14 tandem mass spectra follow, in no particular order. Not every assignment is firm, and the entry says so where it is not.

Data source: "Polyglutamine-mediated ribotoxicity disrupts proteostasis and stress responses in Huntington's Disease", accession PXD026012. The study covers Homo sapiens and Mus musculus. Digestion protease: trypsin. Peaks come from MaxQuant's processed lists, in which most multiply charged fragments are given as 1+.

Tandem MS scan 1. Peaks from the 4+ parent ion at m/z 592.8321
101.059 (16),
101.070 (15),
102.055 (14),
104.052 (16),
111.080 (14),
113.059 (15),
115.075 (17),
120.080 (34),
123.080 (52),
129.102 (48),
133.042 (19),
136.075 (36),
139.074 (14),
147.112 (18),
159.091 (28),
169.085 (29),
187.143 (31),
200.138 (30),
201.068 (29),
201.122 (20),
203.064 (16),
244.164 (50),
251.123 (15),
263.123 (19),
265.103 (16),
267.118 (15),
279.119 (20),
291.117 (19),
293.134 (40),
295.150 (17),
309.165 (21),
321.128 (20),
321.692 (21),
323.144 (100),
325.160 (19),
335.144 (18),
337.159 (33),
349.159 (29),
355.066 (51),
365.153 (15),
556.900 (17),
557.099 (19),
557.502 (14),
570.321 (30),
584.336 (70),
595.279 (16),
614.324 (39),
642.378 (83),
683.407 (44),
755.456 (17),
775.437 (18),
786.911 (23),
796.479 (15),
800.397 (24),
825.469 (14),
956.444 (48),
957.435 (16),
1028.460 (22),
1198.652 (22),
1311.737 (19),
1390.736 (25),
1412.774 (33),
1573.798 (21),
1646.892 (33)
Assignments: 147.112 (y1) | 244.164 (y2) | 584.336 (y6) | 825.469 (y8) | 1198.652 (y11) | 1311.737 (y12) | 1412.774 (y13) | 786.911 (y14^2+) | 570.321 (b6) | 683.407 (b7) | 129.102 (y1-18) | 101.070 (imm. Q) | 104.052 (imm. M) | 133.042 (imm. C(cam))
Call: GLKDGVILC(cam)TLMNKLQPGSVPK
Probability correct: 0.90
Calculated mass: 2367.3018 Da | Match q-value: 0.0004

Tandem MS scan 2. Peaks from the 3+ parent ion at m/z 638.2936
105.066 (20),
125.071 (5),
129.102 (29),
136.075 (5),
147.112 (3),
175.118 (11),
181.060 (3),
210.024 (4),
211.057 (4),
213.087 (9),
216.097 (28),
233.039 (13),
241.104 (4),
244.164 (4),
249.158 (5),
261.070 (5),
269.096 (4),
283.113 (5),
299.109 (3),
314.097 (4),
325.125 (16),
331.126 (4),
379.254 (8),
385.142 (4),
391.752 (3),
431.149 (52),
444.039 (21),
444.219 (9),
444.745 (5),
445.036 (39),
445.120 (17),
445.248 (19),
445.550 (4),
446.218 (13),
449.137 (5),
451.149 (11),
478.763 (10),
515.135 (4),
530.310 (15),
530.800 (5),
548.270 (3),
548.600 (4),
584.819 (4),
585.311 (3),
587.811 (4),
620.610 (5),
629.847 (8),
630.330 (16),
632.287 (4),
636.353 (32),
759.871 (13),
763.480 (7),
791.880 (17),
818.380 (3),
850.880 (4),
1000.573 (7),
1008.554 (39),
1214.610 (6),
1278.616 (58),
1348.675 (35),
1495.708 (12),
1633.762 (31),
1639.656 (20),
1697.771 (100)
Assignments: 175.118 (y1) | 587.811 (y11^2+) | 1348.675 (y13) | 1495.708 (y14) | 791.880 (y15^2+) | 1697.771 (y16) | 216.097 (b2) | 331.126 (b3) | 314.097 (b3-17) | 632.287 (parent-18^3+) | 444.219 (internal-DTAR)
Call: SQDSM(ox)SSDTARTSPVTAR
Probability correct: 0.90
Calculated mass: 1911.8592 Da | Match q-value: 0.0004

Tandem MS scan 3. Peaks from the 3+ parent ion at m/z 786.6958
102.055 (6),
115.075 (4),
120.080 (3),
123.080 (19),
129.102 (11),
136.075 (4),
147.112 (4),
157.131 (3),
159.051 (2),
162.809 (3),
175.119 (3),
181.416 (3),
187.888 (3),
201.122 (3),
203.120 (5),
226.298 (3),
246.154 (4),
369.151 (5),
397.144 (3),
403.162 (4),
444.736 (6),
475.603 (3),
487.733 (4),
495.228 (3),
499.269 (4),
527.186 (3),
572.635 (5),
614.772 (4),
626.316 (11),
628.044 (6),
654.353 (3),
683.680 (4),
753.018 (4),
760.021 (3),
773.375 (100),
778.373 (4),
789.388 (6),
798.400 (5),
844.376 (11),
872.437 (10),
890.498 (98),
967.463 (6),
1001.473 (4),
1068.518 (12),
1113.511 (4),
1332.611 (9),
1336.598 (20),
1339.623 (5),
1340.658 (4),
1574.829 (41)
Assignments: 175.119 (y1) | 246.154 (y2) | 773.375 (y7) | 872.437 (y8) | 1001.473 (y9) | 626.316 (b6) | 798.400 (b8) | 1113.511 (b11) | 614.772 (b12^2+) | 967.463 (b10-17) | 102.055 (imm. E)
Call: SGERPVTAGEEDEEVPDSIDAR
Probability correct: 0.90
Calculated mass: 2357.0619 Da | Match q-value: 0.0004

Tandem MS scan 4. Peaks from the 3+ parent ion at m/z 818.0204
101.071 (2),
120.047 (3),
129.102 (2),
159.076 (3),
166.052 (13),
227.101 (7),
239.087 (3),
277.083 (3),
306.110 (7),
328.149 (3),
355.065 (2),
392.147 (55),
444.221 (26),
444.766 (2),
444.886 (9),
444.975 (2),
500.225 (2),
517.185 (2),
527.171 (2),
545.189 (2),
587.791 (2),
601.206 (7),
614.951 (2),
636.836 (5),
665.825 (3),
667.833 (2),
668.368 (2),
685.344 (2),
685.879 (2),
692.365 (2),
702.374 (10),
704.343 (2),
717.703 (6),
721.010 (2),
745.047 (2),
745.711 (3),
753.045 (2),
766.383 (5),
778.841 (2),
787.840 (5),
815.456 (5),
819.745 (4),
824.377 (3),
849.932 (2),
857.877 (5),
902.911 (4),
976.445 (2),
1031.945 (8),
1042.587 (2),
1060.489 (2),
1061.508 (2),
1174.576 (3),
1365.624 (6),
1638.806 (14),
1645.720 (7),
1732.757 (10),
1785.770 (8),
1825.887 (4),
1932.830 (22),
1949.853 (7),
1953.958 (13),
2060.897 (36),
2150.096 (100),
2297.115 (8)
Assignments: 166.052 (y1) | 392.147 (y3) | 500.225 (b4) | 1060.489 (b8) | 787.840 (b13^2+) | 1645.720 (b14) | 1732.757 (b15) | 1932.830 (b17) | 2060.897 (b18) | 277.083 (y2-18) | 328.149 (y3-64) | 778.841 (b13-18^2+) | 857.877 (b15-18^2+) | 1785.770 (b16-18) | 101.071 (imm. Q)
Call: TNFHQRFESPDSQASAEQPEM(ox)
Probability correct: 0.90
Calculated mass: 2451.0397 Da | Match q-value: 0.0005

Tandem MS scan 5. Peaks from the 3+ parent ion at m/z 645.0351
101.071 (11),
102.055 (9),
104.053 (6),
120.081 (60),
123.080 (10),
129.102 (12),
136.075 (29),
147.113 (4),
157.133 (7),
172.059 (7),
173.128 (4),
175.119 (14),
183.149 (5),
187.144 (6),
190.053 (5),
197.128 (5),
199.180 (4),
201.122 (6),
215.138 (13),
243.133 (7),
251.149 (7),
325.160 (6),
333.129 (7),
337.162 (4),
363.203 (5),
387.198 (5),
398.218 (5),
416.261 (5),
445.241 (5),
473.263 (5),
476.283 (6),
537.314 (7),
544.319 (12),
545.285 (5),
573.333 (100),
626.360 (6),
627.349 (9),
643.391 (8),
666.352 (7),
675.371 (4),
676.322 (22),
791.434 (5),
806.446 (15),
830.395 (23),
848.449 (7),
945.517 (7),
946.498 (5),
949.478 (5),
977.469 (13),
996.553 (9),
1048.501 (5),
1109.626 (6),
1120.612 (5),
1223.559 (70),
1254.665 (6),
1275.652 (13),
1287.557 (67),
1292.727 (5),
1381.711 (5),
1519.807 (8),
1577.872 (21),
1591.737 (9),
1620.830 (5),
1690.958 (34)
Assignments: 175.119 (y1) | 416.261 (y3) | 544.319 (y4) | 643.391 (y5) | 806.446 (y6) | 1577.872 (y12) | 1690.958 (y13) | 243.133 (b2) | 626.360 (y5-17) | 996.553 (b8-18) | 1109.626 (b9-18) | 102.055 (a1) | 215.138 (a2) | 101.071 (imm. Q) | 136.075 (imm. Y)
Call: ELIYRLPEIYVQLQR
Probability correct: 0.99
Calculated mass: 1932.0833 Da | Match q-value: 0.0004

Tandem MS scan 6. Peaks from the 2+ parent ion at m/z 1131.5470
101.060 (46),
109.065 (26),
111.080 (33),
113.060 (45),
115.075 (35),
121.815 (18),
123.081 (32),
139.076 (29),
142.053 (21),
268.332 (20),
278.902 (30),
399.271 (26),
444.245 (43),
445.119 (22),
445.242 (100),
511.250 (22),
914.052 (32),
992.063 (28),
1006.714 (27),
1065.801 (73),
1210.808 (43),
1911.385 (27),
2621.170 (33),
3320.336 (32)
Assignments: 444.245 (y4) | 511.250 (b4)
Call: HHHVMPHANMNVHYIPAEK
Probability correct: 0.60
Also possible: something else, 0.40

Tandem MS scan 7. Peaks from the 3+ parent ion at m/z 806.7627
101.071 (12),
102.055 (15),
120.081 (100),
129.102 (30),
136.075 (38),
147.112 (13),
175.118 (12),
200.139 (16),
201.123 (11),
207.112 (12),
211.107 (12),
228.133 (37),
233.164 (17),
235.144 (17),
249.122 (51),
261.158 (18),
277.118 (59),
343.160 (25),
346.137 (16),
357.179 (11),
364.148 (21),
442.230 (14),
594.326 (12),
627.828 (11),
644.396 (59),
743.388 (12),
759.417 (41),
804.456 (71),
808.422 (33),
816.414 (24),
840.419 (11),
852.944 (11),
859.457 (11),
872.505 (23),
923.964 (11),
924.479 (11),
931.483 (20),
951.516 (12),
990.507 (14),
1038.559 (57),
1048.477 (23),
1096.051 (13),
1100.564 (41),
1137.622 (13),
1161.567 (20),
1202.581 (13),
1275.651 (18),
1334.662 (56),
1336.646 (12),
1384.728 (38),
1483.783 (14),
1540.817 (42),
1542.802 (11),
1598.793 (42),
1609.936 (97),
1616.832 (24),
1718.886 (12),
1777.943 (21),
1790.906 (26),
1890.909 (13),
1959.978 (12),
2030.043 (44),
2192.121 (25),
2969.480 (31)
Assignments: 147.112 (y1) | 594.326 (y5) | 804.456 (y7) | 951.516 (y8) | 1038.559 (y9) | 1137.622 (y10) | 743.388 (y13^2+) | 228.133 (b2) | 343.160 (b3) | 442.230 (b4) | 129.102 (y1-18) | 816.414 (y14-17^2+) | 211.107 (b2-17) | 200.139 (a2) | 101.071 (imm. Q) | 120.081 (imm. F) | 136.075 (imm. Y)
Call: VQDVVTKYSNFVSFPLYLNGK
Probability correct: 0.99
Calculated mass: 2417.2631 Da | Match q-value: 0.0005

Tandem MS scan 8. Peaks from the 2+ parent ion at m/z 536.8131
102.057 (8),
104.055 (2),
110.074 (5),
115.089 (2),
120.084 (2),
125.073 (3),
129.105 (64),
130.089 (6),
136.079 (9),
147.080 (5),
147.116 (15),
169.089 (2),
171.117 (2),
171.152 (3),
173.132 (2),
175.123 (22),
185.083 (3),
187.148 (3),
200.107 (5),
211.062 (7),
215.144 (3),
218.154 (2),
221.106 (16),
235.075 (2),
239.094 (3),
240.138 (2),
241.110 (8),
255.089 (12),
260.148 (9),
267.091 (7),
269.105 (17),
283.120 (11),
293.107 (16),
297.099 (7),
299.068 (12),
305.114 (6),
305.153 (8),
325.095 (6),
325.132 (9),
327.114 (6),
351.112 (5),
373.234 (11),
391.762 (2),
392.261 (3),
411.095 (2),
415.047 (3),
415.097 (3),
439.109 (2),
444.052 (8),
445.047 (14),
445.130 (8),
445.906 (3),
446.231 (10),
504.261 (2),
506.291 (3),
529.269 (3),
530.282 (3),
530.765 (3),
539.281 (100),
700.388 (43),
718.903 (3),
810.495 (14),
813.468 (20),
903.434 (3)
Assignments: 700.388 (y7) | 813.468 (y8) | 260.148 (b2) | 373.234 (b3) | 130.089 (y1-17) | 104.055 (imm. M)
Call: KMIGGQTPLK
Probability correct: 0.60
Also possible: something else, 0.40

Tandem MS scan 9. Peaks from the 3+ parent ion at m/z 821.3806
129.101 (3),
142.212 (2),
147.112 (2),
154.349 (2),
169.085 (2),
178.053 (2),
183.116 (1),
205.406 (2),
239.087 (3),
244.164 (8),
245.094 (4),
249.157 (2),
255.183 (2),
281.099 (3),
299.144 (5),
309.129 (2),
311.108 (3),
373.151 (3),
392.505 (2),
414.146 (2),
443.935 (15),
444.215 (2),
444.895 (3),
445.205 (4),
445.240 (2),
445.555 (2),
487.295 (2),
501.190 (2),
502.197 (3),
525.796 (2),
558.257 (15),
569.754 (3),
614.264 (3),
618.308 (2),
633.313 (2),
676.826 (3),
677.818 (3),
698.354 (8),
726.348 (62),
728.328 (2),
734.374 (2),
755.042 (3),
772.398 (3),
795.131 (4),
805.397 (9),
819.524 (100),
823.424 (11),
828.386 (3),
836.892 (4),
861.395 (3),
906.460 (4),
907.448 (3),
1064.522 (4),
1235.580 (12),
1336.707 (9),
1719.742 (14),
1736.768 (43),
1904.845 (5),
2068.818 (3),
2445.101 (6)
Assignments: 147.112 (y1) | 244.164 (y2) | 734.374 (y6) | 805.397 (y7) | 906.460 (y8) | 1064.522 (y10) | 1235.580 (y12) | 618.308 (y12^2+) | 1736.768 (y16) | 1904.845 (y18) | 558.257 (b6) | 726.348 (b8) | 614.264 (b12^2+) | 728.328 (b15^2+) | 129.101 (y1-18) | 1719.742 (y16-17) | 698.354 (a8) | 245.094 (internal-PM(ox)) | 373.151 (internal-PM(ox)Q)
Call: GRDAGTPAPM(ox)QEGNGTTAIM(ox)ETPK
Probability correct: 0.90
Calculated mass: 2461.1213 Da | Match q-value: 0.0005

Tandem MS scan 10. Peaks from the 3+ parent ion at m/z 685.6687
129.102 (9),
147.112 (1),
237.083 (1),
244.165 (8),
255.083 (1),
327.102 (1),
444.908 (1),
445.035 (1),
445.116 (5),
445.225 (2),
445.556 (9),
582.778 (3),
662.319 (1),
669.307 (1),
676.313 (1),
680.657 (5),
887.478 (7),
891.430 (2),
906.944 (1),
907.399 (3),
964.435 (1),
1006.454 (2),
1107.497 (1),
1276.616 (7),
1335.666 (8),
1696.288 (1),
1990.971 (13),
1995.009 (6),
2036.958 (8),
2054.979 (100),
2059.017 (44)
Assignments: 147.112 (y1) | 244.165 (y2) | 891.430 (y9) | 1006.454 (y10) | 1107.497 (y11) | 907.399 (y17^2+) | 582.778 (b10^2+) | 129.102 (y1-18) | 2054.979 (parent)
Call: KLQEM(ox)SSKTDSATDTTAPK
Probability correct: 0.90
Calculated mass: 2053.9838 Da | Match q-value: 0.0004

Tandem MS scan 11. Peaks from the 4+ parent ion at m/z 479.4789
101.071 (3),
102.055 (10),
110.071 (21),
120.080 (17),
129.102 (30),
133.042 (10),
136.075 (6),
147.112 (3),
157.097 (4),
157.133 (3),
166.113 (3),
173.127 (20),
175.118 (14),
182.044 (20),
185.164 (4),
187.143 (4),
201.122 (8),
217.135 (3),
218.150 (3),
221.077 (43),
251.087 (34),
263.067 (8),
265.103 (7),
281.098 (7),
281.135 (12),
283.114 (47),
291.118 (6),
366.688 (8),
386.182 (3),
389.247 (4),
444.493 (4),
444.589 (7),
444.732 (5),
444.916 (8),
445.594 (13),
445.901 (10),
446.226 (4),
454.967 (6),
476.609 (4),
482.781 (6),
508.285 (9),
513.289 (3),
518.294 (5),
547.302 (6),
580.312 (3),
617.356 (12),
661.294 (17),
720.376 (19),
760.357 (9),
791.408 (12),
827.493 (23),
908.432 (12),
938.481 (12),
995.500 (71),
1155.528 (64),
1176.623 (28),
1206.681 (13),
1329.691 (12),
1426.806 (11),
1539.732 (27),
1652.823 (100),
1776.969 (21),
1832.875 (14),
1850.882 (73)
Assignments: 175.118 (y1) | 166.113 (y2^2+) | 720.376 (y5) | 791.408 (y6) | 938.481 (y7) | 995.500 (y8) | 1155.528 (y9) | 1539.732 (y12) | 1652.823 (y13) | 263.067 (b2) | 661.294 (b5) | 760.357 (b6) | 102.055 (imm. E) | 120.080 (imm. F) | 133.042 (imm. C(cam)) | 136.075 (imm. Y)
Call: DM(ox)IREVC(cam)GFAPYERR
Probability correct: 0.99
Calculated mass: 1913.8876 Da | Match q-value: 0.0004

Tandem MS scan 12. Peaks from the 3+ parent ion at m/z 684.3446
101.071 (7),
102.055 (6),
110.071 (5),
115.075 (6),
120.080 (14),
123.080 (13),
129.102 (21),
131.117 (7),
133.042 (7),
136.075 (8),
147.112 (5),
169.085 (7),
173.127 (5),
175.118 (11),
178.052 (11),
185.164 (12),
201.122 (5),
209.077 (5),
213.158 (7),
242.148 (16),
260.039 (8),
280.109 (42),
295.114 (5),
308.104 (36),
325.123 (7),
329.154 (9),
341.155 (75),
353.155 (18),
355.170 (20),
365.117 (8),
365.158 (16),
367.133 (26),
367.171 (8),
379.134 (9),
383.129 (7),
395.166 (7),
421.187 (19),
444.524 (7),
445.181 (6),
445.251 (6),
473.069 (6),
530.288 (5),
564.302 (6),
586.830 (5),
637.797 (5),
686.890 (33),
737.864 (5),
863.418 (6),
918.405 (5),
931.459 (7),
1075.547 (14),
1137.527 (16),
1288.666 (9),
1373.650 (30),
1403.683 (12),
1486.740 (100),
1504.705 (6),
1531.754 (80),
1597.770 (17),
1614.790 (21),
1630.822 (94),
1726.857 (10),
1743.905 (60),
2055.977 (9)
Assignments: 175.118 (y1) | 1288.666 (y11) | 1403.683 (y12) | 737.864 (y13^2+) | 1531.754 (y14) | 1630.822 (y15) | 1743.905 (y16) | 308.104 (b2) | 421.187 (b3) | 133.042 (a1) | 280.109 (a2) | 101.071 (imm. Q) | 120.080 (imm. F)
Call: C(cam)FIVGADNVGSKQMQQIR
Probability correct: 0.90
Calculated mass: 2050.0088 Da | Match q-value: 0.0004

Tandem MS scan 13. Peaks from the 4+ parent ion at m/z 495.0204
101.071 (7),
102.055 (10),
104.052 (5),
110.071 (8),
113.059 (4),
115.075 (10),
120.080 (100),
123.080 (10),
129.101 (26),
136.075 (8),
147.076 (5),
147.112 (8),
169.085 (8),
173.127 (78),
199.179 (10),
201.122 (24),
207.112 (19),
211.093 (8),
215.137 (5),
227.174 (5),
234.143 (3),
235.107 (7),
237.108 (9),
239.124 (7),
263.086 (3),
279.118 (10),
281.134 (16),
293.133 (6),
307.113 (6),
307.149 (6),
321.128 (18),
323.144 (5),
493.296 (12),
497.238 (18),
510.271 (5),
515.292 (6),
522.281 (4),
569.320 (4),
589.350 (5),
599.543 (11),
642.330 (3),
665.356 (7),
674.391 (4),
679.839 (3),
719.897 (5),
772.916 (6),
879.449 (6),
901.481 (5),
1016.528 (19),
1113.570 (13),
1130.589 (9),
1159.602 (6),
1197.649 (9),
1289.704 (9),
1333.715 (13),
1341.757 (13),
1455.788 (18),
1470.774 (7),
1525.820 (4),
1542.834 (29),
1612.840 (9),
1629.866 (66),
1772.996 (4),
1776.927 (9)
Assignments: 147.112 (y1) | 901.481 (y7) | 515.292 (y8^2+) | 1341.757 (y12) | 1455.788 (y13) | 1542.834 (y14) | 1629.866 (y15) | 1776.927 (y16) | 201.122 (b2) | 129.101 (y1-18) | 719.897 (y13-17^2+) | 1525.820 (y14-17) | 1612.840 (y15-17) | 173.127 (a2) | 207.112 (internal-FS-28) | 235.107 (internal-FS) | 101.071 (imm. Q) | 120.080 (imm. F)
Call: SLFSSNGGVVKGFKFFQK
Probability correct: 0.90
Calculated mass: 1976.0520 Da | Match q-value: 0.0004

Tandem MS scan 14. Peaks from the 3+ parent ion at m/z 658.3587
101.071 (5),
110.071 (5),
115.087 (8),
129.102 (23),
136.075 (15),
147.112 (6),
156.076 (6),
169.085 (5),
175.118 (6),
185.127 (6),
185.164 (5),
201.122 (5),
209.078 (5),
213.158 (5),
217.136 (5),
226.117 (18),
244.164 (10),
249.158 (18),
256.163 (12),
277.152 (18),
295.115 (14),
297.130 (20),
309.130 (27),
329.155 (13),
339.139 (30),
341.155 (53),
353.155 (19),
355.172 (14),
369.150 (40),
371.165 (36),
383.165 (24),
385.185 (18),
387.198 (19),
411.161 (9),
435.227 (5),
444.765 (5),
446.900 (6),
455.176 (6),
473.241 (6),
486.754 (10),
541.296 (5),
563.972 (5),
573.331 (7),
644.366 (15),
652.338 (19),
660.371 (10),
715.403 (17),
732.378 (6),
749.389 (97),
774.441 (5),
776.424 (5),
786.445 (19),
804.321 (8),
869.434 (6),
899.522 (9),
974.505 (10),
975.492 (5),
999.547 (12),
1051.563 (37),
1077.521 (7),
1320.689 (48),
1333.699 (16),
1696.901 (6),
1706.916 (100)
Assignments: 175.118 (y1) | 652.338 (y6) | 749.389 (y7) | 974.505 (y9) | 1696.901 (y15) | 277.152 (b2) | 774.441 (b6) | 999.547 (b8) | 249.158 (a2) | 101.071 (imm. Q) | 136.075 (imm. Y)
Call: LYLQKQPQPQPPPPEGR
Probability correct: 0.90
Calculated mass: 1972.0530 Da | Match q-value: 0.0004